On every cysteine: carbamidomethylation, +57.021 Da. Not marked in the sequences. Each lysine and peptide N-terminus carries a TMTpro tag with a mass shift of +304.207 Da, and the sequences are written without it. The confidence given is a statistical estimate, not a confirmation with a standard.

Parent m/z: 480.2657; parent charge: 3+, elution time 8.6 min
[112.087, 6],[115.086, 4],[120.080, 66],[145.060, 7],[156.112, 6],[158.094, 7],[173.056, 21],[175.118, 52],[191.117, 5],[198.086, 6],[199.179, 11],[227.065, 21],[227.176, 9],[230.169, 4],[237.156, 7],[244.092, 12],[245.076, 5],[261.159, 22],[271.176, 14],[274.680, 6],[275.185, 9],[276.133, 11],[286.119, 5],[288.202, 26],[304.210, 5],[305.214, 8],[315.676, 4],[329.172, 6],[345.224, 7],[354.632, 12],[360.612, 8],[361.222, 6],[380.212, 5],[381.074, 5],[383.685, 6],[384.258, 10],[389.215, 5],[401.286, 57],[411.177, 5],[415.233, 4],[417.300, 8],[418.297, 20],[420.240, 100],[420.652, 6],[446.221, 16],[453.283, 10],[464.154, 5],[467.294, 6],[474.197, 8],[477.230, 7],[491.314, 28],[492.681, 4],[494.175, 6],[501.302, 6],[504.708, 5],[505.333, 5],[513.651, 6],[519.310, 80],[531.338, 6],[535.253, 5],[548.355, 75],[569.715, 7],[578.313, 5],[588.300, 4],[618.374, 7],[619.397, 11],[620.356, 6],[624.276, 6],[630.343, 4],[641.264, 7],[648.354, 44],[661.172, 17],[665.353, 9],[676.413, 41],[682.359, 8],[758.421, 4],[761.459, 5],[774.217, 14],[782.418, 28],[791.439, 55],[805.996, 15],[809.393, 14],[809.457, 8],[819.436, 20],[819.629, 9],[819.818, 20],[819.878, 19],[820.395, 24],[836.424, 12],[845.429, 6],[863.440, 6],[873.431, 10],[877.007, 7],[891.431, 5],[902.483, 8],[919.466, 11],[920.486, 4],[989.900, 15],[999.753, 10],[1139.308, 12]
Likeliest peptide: DVEDGAFLLR (very high, 99%)
Monoisotopic mass: 1437.7788 Da
Error: -2.5 ppm
Matched intensity: 61%
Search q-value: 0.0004
Protein match: Sickle tail protein homolog (KIAA1217, Q5T5P2)
Protein positions: 750-759
Organism: Homo sapiens
Residues whose order the peaks leave open: none
Fragment matches: 112.087 imm. R-NH3, 120.080 imm. F, 145.060 internal-DG-CO, 158.094 y1-NH3+, 173.056 internal-DG, 175.118 y1+, 199.179 internal-LL-CO, 227.065 internal-ED-H2O, 227.176 internal-LL, 244.092 internal-DGA, 245.076 internal-ED, 261.159 internal-FL, 271.176 y2-NH3+, 274.680 y4++, 276.133 internal-GAF, 288.202 y2+, 305.214 cleaved tag, 384.258 y3-NH3+, 389.215 internal-GAFL, 401.286 y3+, 420.240 b1+, 491.314 a2+, 501.302 b2-H2O+, 519.310 b2+, 548.355 y4+, 619.397 y5+, 620.356 a3+, 630.343 b3-H2O+, 648.354 b3+, 676.413 y6+, 791.439 y7+, 820.395 b5+, 863.440 a6+, 873.431 b6-H2O+, 891.431 b6+, 920.486 y8+

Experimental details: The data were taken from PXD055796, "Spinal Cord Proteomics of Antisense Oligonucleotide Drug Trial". Species: Homo sapiens. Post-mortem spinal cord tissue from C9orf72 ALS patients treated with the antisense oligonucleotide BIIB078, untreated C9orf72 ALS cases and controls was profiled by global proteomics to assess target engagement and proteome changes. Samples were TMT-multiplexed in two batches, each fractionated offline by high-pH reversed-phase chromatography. Experimental condition: run type: fraction series; material: spinal cord tissue; extract: high-pH reversed-phase peptide fraction; fraction: 56. The proteins were cleaved with trypsin. Mass spectrometer Orbitrap Astral, fragmentation HCD.